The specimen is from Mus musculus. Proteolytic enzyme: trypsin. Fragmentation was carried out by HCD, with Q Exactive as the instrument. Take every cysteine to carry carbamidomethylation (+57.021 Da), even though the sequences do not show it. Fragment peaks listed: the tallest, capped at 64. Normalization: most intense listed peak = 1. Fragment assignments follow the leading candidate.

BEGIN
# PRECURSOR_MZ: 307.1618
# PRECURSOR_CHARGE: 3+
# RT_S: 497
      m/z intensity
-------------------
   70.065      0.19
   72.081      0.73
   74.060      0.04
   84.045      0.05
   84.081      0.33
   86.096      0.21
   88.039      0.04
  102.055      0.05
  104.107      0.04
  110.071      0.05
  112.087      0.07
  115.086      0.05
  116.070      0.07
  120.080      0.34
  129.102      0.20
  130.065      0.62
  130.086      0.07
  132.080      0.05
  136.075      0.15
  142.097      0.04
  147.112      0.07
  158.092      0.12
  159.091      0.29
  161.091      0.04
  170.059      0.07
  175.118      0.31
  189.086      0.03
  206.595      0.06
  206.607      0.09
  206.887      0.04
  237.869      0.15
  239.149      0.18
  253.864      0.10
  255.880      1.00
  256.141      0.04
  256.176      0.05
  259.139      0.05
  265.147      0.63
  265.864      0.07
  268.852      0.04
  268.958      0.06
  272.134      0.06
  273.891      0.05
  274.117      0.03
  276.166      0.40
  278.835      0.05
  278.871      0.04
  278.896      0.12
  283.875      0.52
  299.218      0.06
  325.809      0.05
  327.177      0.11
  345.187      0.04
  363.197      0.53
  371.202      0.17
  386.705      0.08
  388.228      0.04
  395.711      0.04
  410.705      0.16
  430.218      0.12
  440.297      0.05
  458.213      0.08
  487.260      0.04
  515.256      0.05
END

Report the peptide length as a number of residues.
7 amino acid residues.

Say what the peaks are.
Imm-V = 72.081, Imm-T = 74.060, Imm-D = 88.039, Imm-R-NH3 = 112.087, b2-NH3^2 = 120.080, y1-NH3 = 158.092, Imm-W = 159.091, y1 = 175.118, b2-NH3 = 239.149, b2 = 256.176, y2-NH3 = 259.139, y2 = 276.166, y3-H2O = 345.187, y3 = 363.197, b3 = 371.202, y6^2 = 410.705, int RDW = 458.213

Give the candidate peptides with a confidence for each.
VRDWSTR
Chance of being right: 99%
Could also be: n/a

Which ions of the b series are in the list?
b2 and b3.

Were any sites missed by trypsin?
The missed-cleavage count is 1, with no cut after R2.